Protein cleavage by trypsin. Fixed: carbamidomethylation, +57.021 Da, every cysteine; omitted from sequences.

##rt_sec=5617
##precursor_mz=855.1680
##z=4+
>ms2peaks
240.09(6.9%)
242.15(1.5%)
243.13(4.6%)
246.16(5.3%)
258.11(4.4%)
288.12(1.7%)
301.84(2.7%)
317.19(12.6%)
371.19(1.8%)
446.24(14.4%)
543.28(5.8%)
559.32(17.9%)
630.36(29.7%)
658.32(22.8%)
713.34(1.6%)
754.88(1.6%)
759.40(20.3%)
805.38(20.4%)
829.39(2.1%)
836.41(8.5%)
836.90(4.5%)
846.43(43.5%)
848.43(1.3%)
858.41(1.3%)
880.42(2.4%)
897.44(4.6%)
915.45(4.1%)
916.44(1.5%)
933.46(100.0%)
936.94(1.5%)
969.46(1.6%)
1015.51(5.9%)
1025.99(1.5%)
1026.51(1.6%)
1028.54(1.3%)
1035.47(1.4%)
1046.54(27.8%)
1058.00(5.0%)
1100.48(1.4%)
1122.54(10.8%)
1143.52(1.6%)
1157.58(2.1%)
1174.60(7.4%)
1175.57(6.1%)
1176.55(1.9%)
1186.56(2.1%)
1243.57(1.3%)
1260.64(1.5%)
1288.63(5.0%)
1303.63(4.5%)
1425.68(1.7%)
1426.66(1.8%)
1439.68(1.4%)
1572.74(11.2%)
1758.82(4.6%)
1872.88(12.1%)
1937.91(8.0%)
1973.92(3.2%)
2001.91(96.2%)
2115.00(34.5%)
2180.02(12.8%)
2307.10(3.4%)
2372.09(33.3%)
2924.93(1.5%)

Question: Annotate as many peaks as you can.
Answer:
int. QL: 242.15
int. EL: 243.13
y2: 246.16
int. EQ: 258.11
int. SEA: 288.12
y3: 317.19
int. LEQ: 371.19
y4: 446.24
b5: 543.28
y5: 559.32
y6: 630.36
b6: 658.32
b12 2+: 713.34
y7: 759.40
b7: 805.38
y8-NH3: 829.39
b14 2+: 836.41
y8: 846.43
y9-H2O: 915.45
y9-NH3: 916.44
y9: 933.46
b16 2+: 936.94
b9: 1015.51
y10-H2O: 1028.54
y10: 1046.54
b18 2+: 1058.00
b19 2+: 1122.54
y11-NH3: 1157.58
y11: 1174.60
b10: 1175.57
b20 2+: 1186.56
a11: 1260.64
b11: 1288.63
y12: 1303.63
b12: 1425.68
b13: 1572.74
b15: 1758.82
b16: 1872.88
b17-CH4SO: 1937.91
a17: 1973.92
b17: 2001.91
b18: 2115.00
b20: 2372.09

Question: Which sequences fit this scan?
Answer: RATVDDFPLCIHM[+15.9949]VSNELEQLSSEALEAAR - 0.99

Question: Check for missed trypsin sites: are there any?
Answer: Cleavage did not occur after R1; the total is 1.

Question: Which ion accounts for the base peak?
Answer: m/z 933.46 corresponds to y9, i.e. the last 9 residues (SSEALEAAR), charge 1+.

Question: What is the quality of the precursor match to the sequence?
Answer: Calc. m/z 855.1658, error +2.6 ppm.

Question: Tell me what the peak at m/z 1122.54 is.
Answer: m/z 1122.54: b19 2+, the first 19 residues (RATVDDFPLCIHMVSNELE), charge 2+.